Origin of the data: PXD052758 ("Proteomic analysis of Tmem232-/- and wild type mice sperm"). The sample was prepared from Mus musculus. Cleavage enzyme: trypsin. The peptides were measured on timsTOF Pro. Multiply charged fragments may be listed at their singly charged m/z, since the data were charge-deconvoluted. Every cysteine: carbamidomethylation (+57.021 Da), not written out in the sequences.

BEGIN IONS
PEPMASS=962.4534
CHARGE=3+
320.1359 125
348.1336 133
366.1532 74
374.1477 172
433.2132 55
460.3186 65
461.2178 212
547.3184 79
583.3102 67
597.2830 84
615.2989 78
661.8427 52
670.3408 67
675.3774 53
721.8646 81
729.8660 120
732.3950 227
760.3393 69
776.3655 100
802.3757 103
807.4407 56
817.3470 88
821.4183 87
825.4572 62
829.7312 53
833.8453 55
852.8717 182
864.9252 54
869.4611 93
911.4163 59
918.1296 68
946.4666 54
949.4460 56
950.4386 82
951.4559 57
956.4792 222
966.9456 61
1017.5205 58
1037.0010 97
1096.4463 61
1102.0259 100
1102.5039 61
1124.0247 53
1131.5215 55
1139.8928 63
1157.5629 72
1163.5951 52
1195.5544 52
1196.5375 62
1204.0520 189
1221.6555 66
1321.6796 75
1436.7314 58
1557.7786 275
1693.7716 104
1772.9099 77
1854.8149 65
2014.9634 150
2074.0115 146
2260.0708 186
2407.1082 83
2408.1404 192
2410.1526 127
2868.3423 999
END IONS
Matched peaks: y5 = 547.3184, y6 = 675.3774, y7 = 732.3950, y8 = 869.4611, y10 = 1163.5951, y12 = 1321.6796, y13^2 = 729.8660, y14 = 1557.7786, y18 = 2014.9634, y20^2 = 1102.0259, y21 = 2260.0708, y22 = 2407.1082, y22^2 = 1204.0520, y22-NH3^2 = 1195.5544, b2-H2O = 348.1336, b3-H2O = 461.2178, b9-H2O = 1096.4463, b14-H2O^2 = 817.3470, b15-H2O^2 = 852.8717, b21-H2O^2 = 1196.5375
Leading candidate: W(+15.99)YLFGMGNEVDVHSAFFHGQALTSR
Confidence: uncertain
Next best: WYLFGM(+15.99)GNEVDVHSAFFHGQALTSR (uncertain)
Protein: Ceruloplasmin (Cp, Q61147); Residues: 282-306; Precursor neutral mass: 2884.338 Da